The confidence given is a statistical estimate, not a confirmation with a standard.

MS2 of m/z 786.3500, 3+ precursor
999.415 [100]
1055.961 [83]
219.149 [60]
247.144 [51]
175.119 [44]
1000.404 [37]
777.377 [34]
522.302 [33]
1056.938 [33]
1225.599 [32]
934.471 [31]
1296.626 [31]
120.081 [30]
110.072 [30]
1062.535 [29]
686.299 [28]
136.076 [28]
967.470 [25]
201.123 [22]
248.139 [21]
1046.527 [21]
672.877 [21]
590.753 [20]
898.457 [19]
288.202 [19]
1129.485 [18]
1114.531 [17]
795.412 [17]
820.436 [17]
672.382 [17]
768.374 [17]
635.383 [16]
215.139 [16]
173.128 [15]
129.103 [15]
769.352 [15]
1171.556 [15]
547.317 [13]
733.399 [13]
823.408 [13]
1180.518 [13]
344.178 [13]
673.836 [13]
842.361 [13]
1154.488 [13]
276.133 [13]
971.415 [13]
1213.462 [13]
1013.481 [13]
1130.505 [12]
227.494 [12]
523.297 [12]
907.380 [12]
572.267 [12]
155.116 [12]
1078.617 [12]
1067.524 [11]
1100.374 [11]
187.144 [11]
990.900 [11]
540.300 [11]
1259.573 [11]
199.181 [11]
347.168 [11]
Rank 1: VFIGQEC[+57.0215]IGGC[+57.0215]TDLVNMHER with a sodium ion in place of a proton (+21.982 Da) (unlocalised)
Est. probability: 0.40
Next best: something else (0.60)
Observed mass: 2356.028 Da
Ions assigned: 110.07 is immonium H, 120.08 is immonium F, 175.12 is y1, 219.15 is a2, 247.14 is b2, 572.27 is y4, 686.30 is y5, 898.46 is y7, 990.90 is y17-NH3 2+, 999.42 is y17 2+, 1013.48 is y8, 1055.96 is y18 2+, 1114.53 is y9, 1129.49 is y19 2+

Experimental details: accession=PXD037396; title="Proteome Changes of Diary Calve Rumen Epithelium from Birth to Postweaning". The sample was taken from Bos taurus. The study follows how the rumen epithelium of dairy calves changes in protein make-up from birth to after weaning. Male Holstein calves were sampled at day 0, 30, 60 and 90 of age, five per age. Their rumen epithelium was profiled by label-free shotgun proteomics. enzyme=trypsin. Fragmentation by HCD; spectra measured on Q Exactive HF.